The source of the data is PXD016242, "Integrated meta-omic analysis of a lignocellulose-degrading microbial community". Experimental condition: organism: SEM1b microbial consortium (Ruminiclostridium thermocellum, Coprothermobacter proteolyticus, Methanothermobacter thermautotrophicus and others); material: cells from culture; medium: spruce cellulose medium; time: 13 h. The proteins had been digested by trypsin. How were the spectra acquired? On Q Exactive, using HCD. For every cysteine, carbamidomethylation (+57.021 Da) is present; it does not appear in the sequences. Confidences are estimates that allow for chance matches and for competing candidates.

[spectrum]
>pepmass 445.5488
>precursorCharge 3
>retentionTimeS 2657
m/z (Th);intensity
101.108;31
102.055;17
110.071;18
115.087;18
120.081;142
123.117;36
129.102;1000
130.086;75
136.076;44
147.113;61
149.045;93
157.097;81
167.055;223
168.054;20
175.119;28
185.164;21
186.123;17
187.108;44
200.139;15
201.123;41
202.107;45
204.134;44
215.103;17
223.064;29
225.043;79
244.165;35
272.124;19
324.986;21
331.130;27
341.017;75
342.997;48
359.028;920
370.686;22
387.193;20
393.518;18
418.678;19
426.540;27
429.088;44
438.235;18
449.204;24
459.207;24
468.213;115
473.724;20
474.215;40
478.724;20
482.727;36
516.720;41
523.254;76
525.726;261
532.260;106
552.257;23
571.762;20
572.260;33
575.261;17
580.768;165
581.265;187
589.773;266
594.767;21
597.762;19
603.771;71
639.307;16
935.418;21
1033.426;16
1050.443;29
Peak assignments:
| m/z | ion |
|---|---|
| 101.108 | imm(K) |
| 120.081 | imm(F) |
| 129.102 | a2 |
| 130.086 | y1-17 |
| 147.113 | y1 |
| 157.097 | b2 |
| 186.123 | y2-18 |
| 187.108 | y2-17 |
| 204.134 | y2 |
| 215.103 | VD internal |
| 272.124 | b3 |
| 393.518 | y10^3 |
| 426.540 | y11^3 |
| 438.235 | y4 |
| 473.724 | y8-18^2 |
| 474.215 | y8-17^2 |
| 482.727 | y8^2 |
| 523.254 | y9-18^2 |
| 532.260 | y9^2 |
| 580.768 | y10-18^2 |
| 581.265 | y10-17^2 |
| 589.773 | y10^2 |
| 639.307 | y11^2 |
Sequences that fit:
1) GVDVLVFESFGK with a calcium ion in place of two protons (+37.947 Da) (unlocalised) | 90%
Protein match: phosphoserine transaminase (Cthe_0295, A3DC54)
Location: 88-99
Taxon: Acetivibrio thermocellus